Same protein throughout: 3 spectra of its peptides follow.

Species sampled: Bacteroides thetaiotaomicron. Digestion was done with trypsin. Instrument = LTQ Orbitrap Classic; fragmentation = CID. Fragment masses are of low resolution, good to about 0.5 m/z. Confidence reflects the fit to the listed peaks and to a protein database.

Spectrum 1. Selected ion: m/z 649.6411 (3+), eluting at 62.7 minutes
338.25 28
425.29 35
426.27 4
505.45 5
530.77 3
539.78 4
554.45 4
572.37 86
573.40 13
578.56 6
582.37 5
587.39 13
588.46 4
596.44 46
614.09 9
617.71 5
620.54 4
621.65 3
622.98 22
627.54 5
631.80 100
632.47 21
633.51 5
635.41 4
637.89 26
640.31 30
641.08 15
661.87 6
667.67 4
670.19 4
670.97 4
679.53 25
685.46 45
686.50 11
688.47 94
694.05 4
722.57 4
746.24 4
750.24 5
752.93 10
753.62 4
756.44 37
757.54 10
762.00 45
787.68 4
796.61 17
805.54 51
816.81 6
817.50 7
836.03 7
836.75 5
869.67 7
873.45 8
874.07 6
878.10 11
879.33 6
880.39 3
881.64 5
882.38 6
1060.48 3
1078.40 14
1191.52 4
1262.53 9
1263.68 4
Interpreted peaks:
338.25  y2
425.29  y3
572.37  y4
685.46  y5
756.44  y6
869.67  y7
873.45  y16(2+)
750.24  b8
1078.40  b11
539.78  b11(2+)
1191.52  b12
596.44  b12(2+)
1262.53  b13
631.80  b13(2+)
688.47  b14(2+)
762.00  b15(2+)
805.54  b16(2+)
1060.48  b11-H2O
530.77  b11-H2O(2+)
587.39  b12-H2O(2+)
622.98  b13-H2O(2+)
679.53  b14-H2O(2+)
752.93  b15-H2O(2+)
796.61  b16-H2O(2+)
878.10  b17-H2O(2+)
426.27  y3 M+1
573.40  y4 M+1
686.50  y5 M+1
757.54  y6 M+1
1263.68  b13 M+1
Potential peptides:
#1 SNSDTGSTEAQIALFSYR | 99%

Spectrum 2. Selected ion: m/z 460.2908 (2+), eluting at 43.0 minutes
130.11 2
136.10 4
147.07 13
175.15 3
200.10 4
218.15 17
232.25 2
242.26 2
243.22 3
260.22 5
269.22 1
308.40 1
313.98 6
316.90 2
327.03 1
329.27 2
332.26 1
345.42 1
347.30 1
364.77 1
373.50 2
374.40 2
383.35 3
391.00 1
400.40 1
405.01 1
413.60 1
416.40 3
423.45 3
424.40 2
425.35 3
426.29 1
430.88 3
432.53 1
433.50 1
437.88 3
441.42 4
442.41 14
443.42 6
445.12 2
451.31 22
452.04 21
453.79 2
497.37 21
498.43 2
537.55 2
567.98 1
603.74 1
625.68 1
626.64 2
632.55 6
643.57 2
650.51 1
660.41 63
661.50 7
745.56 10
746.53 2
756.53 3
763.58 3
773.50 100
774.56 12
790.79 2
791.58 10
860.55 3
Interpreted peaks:
147.07  y1
260.22  y2
763.58  y6
383.35  b3
497.37  b4
660.41  b5
773.50  b6
130.11  y1-NH3
243.22  y2-NH3
756.53  b6-NH3
745.56  a6 or y6-H2O
451.31  parent-H2O(2+)
136.10  imm Y
498.43  b4 M+1
661.50  b5 M+1
774.56  b6 M+1
Potential peptides:
#1 RLLNYLK | 99%

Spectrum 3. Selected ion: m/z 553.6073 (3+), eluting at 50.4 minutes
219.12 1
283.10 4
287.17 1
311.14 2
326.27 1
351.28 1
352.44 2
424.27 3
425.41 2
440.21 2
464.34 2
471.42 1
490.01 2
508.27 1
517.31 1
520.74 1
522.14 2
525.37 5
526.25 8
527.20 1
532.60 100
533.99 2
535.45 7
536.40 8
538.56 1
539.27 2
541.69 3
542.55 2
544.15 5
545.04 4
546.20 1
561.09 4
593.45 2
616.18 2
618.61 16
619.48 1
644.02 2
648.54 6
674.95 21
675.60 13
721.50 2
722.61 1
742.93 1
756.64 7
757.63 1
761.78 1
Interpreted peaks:
593.45  y5
561.09  y10(2+)
618.61  y11(2+)
674.95  y12(2+)
756.64  y13(2+)
311.14  b2
424.27  b3
539.27  b4
283.10  a2
Potential peptides:
#1 M[Oxidation]YLDAAEKQEIFGK | 99%

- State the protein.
  Small ribosomal subunit protein uS15 (rpsO, Q8A418).

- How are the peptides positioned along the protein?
  MYLDAAEKQEIFGK (1-14), SNSDTGSTEAQIALFSYR (18-35), RLLNYLK (65-71).

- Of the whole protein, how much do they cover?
  Of the 89 residues in the protein, the peptides cover 39, or 44%.